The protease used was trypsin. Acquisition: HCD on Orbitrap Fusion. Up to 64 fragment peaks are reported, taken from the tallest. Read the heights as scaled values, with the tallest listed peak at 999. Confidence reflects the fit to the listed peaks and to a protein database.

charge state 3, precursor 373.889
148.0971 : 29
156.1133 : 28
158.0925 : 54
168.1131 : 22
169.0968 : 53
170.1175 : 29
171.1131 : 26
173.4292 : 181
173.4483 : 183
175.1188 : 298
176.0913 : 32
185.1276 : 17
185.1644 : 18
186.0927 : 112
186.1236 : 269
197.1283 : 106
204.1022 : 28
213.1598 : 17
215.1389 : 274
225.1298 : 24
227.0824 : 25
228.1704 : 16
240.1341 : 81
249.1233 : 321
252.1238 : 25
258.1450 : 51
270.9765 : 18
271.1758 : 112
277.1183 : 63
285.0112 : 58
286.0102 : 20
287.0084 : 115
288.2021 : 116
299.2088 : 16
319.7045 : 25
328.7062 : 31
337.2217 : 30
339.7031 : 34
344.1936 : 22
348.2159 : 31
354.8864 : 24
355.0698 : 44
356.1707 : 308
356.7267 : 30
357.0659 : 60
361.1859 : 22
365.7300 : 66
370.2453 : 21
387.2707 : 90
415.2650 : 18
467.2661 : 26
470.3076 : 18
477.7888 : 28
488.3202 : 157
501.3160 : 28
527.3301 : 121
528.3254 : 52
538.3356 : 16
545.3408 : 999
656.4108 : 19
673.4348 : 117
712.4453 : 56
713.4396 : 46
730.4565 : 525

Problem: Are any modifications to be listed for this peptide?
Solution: The answer is no.

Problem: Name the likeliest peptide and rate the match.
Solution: FEIGKGTVLR (99%)

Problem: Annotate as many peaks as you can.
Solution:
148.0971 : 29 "unassigned"
156.1133 : 28 "unassigned"
158.0925 : 54 "y1-NH3"
168.1131 : 22 "unassigned"
169.0968 : 53 "unassigned"
170.1175 : 29 "unassigned"
171.1131 : 26 "internal IG"
173.4292 : 181 "unassigned"
173.4483 : 183 "unassigned"
175.1188 : 298 "y1"
176.0913 : 32 "unassigned"
185.1276 : 17 "unassigned"
185.1644 : 18 "internal VL-CO"
186.0927 : 112 "unassigned"
186.1236 : 269 "internal GK"
197.1283 : 106 "unassigned"
204.1022 : 28 "unassigned"
213.1598 : 17 "internal VL"
215.1389 : 274 "unassigned"
225.1298 : 24 "unassigned"
227.0824 : 25 "unassigned"
228.1704 : 16 "unassigned"
240.1341 : 81 "internal GTV-H2O"
249.1233 : 321 "a2"
252.1238 : 25 "unassigned"
258.1450 : 51 "internal GTV"
270.9765 : 18 "unassigned"
271.1758 : 112 "y2-NH3"
277.1183 : 63 "b2"
285.0112 : 58 "unassigned"
286.0102 : 20 "unassigned"
287.0084 : 115 "unassigned"
288.2021 : 116 "y2"
299.2088 : 16 "internal IGK"
319.7045 : 25 "unassigned"
328.7062 : 31 "y6-NH3++"
337.2217 : 30 "y6++"
339.7031 : 34 "unassigned"
344.1936 : 22 "internal GKGT"
348.2159 : 31 "unassigned"
354.8864 : 24 "unassigned"
355.0698 : 44 "unassigned"
356.1707 : 308 "unassigned"
356.7267 : 30 "y7-H2O++"
357.0659 : 60 "unassigned"
361.1859 : 22 "unassigned"
365.7300 : 66 "y7++"
370.2453 : 21 "y3-NH3"
387.2707 : 90 "y3"
415.2650 : 18 "unassigned"
467.2661 : 26 "unassigned"
470.3076 : 18 "y4-H2O"
477.7888 : 28 "y9-H2O++"
488.3202 : 157 "y4"
501.3160 : 28 "unassigned"
527.3301 : 121 "y5-H2O"
528.3254 : 52 "unassigned"
538.3356 : 16 "unassigned"
545.3408 : 999 "y5"
656.4108 : 19 "y6-NH3"
673.4348 : 117 "y6"
712.4453 : 56 "y7-H2O"
713.4396 : 46 "unassigned"
730.4565 : 525 "y7"